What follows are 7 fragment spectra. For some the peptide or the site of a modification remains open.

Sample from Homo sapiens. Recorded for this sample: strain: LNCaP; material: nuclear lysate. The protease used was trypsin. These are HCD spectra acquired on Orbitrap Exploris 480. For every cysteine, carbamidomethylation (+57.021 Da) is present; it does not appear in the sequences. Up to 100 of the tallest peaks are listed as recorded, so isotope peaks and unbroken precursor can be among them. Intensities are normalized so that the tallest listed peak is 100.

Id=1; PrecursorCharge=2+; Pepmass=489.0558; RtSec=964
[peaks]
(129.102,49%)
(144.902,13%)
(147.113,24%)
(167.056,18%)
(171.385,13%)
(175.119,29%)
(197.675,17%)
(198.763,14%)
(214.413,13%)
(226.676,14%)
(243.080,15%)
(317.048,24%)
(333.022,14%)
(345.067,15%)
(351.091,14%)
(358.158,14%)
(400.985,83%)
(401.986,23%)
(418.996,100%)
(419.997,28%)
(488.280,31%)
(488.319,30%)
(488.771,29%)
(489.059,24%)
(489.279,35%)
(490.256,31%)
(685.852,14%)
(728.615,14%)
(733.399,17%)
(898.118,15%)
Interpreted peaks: none made
Sequence: none found
Observed mass: 976.097 Da

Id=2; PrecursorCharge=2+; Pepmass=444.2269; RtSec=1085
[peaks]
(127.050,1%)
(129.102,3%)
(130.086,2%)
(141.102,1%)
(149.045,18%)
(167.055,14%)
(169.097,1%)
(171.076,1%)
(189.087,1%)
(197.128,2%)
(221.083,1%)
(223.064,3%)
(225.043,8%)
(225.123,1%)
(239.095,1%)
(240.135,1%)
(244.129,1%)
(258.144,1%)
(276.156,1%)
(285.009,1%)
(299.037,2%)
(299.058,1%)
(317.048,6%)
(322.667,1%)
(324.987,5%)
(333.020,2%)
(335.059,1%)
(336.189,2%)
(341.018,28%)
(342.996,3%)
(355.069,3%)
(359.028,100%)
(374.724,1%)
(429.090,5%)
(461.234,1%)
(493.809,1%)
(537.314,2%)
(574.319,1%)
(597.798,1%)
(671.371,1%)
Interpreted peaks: 276.156 [y2 +EK], 461.234 [y4 +GQ], 574.319 [y5 +L], 671.371 [y6 +P], 336.189 [y6 2+], 129.102 [y1-H2O], 130.086 [y1-NH3], 258.144 [y2-H2O], 189.087 [a2]
Sequence: ESPLGQEK (prob. 85%)
Molecular formula: C37H62N10O15
Calculated mass: 886.4396 Da
Bonds covered: 4 of 7
Protein match: Cyclin-H (CCNH, P51946)
Protein positions: 131-138
Observed mass: 886.439 Da

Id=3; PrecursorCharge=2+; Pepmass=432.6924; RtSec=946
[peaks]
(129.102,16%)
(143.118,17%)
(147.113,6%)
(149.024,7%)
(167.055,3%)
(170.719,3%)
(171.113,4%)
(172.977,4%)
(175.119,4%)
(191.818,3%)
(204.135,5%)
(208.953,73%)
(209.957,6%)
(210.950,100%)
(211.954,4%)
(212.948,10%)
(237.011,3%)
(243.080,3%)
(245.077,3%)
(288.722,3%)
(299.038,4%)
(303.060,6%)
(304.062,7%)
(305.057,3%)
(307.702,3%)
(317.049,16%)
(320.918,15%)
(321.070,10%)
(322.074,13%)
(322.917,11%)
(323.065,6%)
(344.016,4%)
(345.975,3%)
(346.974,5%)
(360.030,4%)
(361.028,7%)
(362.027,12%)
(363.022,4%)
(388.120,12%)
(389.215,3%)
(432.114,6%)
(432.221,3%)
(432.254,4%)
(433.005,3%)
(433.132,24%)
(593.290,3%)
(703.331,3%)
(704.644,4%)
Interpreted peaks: none made
Sequence: no confident match
Observed mass: 863.370 Da

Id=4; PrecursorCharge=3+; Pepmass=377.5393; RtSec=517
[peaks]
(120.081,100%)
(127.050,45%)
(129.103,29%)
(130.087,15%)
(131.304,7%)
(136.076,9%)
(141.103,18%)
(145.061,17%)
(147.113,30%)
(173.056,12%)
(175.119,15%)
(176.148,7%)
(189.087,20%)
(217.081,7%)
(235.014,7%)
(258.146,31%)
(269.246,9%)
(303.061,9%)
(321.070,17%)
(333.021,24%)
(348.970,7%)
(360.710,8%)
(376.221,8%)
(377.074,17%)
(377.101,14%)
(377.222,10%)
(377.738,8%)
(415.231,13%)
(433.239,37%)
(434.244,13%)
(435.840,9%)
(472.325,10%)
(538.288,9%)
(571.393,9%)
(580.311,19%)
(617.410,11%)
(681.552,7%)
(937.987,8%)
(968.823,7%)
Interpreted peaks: none made
Sequence: not identified
Observed mass: 1129.596 Da

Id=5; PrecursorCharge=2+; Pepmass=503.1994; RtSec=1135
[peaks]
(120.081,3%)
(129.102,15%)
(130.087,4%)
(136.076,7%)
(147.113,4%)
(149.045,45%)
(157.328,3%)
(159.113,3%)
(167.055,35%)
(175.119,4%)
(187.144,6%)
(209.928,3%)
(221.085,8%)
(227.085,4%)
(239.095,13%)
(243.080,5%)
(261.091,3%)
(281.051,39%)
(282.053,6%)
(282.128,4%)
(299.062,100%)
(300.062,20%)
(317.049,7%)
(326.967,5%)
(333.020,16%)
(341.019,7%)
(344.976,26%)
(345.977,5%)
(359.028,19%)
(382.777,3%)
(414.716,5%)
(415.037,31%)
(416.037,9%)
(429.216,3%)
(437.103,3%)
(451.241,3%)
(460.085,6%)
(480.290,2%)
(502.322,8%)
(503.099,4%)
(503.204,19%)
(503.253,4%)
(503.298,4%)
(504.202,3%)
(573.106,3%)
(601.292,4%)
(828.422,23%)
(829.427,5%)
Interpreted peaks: none made
Sequence: none found
Observed mass: 1004.384 Da

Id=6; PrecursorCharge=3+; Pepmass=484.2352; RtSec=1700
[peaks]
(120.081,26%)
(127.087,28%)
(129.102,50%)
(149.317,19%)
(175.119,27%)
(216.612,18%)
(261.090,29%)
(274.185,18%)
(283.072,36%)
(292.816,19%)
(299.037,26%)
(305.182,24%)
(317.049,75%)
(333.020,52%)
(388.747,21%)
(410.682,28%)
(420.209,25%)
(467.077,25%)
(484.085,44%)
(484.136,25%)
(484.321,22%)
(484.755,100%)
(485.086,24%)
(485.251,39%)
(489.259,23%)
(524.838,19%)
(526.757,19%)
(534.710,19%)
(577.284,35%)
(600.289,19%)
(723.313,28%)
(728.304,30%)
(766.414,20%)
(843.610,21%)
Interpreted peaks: none made
Sequence: none found
Observed mass: 1449.684 Da

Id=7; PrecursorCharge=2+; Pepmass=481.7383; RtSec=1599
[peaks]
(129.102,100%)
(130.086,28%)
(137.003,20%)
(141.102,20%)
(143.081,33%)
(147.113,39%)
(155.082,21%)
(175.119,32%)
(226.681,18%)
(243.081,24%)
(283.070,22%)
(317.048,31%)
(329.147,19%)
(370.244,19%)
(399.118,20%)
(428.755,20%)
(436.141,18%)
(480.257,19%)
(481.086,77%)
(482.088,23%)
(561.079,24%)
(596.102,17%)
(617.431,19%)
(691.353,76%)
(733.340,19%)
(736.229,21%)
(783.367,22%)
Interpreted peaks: none made
Sequence: unknown
Observed mass: 961.462 Da